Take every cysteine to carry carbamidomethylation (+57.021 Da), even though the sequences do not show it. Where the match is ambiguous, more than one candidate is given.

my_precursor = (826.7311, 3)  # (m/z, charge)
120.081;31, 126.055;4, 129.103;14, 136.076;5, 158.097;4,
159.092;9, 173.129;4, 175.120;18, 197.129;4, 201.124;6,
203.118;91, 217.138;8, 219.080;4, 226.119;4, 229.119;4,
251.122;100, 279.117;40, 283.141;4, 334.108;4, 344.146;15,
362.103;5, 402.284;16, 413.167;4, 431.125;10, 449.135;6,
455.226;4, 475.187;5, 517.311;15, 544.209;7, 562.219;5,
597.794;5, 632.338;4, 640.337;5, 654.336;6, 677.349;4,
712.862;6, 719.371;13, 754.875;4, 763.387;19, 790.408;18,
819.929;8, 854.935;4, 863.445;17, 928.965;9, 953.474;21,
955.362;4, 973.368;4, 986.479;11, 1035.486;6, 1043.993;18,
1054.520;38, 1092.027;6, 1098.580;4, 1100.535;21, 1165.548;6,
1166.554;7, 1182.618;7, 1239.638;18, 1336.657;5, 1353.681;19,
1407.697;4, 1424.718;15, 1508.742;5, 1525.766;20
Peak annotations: [(120.081, "immonium F"), (136.076, "immonium Y"), (173.129, "int. SI-CO"), (175.120, "y1+"), (201.124, "int. SI"), (219.080, "int. MS"), (229.119, "int. LD"), (251.122, "a2+"), (279.117, "b2+"), (334.108, "int. DMS"), (344.146, "int. LDD"), (362.103, "int. DDM"), (402.284, "y3+"), (449.135, "int. DDMS"), (475.187, "int. MLDD"), (517.311, "y4+"), (632.338, "y5+"), (677.349, "y12++"), (712.862, "y13++"), (719.371, "y6+"), (754.875, "y14-NH3++"), (763.387, "y14++"), (790.408, "y7+"), (819.929, "y15++"), (854.935, "y16-NH3++"), (863.445, "y16++"), (928.965, "y17++"), (953.474, "y8+"), (986.479, "y18++"), (1035.486, "y19-NH3++"), (1043.993, "y19++"), (1054.520, "y9+"), (1092.027, "y20-NH3++"), (1100.535, "y20++"), (1182.618, "y10+"), (1239.638, "y11+"), (1336.657, "y12-NH3+"), (1353.681, "y12+"), (1407.697, "y13-NH3+"), (1424.718, "y13+"), (1508.742, "y14-NH3+"), (1525.766, "y14+")]
Rank 1: FMLDDMSITANGKTYASDDVKR
Chance of being right: 99%
Lower-ranked matches: none in contention
Modifications: none
Error: +6.0 ppm
Intensity explained: 74%
Backbone bonds with an ion: 19 of 21
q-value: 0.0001
Residues the ladder does not order: F1-M2, V20-K21

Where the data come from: enzyme=trypsin. The instrument was Orbitrap Fusion Lumos, and the fragmentation method was HCD.